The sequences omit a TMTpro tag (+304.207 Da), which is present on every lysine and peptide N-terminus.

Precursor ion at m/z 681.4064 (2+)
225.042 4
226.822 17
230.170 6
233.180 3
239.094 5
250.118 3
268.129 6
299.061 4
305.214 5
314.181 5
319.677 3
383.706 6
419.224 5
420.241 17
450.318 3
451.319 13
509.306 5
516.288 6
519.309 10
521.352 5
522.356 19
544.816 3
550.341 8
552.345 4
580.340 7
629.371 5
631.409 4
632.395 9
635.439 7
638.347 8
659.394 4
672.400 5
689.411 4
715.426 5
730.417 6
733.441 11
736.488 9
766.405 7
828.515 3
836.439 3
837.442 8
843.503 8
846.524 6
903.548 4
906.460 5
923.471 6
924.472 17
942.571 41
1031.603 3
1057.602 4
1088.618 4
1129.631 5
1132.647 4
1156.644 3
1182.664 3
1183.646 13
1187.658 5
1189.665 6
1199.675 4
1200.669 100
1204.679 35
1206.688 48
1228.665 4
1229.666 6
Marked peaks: 516.288 -> y5, 629.371 -> y6, 730.417 -> y7, 843.503 -> y8, 942.571 -> y9, 420.241 -> b1, 519.309 -> b2, 632.395 -> b3, 733.441 -> b4, 846.524 -> b5, 903.548 -> b6, 1031.603 -> b7, 1088.618 -> b8, 314.181 -> y3-17, 715.426 -> b4-18, 828.515 -> b5-18, 672.400 -> prec-18^2, 305.214 -> cleaved tag
Candidate peptides:
1. DVLTLGQGVR: secure, 99%
Molecular formula: C53[13C]7H105N15[15N]2O18; Precursor error: -1.2 ppm; Share of listed intensity explained: 25%; Taxon: Bdellovibrio bacteriovorus; Measured neutral mass: 1360.798 Da; Order not fixed by the main ion series: V9-R10
Looks chimeric with: GFEQASPSTVTLAK/3 at m/z 682.06, with 451.319 -> y1, 509.306 -> b2, 522.356 -> y2, 635.439 -> y3, 638.347 -> b3, 736.488 -> y4, 766.405 -> b4, 837.442 -> b5, 924.472 -> b6

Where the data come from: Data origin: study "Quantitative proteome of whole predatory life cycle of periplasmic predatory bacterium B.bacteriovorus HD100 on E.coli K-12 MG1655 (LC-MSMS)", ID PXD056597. Species sampled: Bdellovibrio bacteriovorus HD100. The sample: strain: HD100 and K-12 MG1655; material: cell pellet; genotype: wild type; medium: Ca/HEPES buffer. The peptides result from digestion with trypsin. The spectra were recorded on Orbitrap Fusion Lumos.